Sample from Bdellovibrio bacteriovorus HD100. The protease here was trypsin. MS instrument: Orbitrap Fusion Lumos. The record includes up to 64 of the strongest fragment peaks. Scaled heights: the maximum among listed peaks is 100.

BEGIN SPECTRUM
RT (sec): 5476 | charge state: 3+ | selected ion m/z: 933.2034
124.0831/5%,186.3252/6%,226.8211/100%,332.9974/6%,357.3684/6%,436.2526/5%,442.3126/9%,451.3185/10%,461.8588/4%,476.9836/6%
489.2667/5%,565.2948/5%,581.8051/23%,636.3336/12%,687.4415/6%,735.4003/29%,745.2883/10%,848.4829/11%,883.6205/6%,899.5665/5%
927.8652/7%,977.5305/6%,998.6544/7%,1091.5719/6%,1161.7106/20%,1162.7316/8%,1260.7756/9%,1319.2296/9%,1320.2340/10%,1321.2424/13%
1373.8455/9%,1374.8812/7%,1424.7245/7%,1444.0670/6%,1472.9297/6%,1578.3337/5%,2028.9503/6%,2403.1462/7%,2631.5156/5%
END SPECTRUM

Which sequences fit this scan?
- (tmtpro)-MEAVLENAYVLVYDK(tmtpro)K(tmtpro) [almost certain, 99%]

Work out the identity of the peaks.
436.2526 b1
442.3126 y2²⁺
451.3185 y1
565.2948 b2
636.3336 b3
687.4415 y6²⁺
735.4003 b4
848.4829 b5
883.6205 y2
977.5305 b6
998.6544 y3
1091.5719 b7
1161.7106 y4
1260.7756 y5
1373.8455 y6
1424.7245 b10
1472.9297 y7

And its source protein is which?
Chaperonin GroEL (groEL, Q6MRI1), residues 210 to 225.

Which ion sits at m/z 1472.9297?
The peak at m/z 1472.9297 is assigned to y7, which represents the last 7 residues (VLVYDKK), charge 1+.

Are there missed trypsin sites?
1, C-terminal to K15.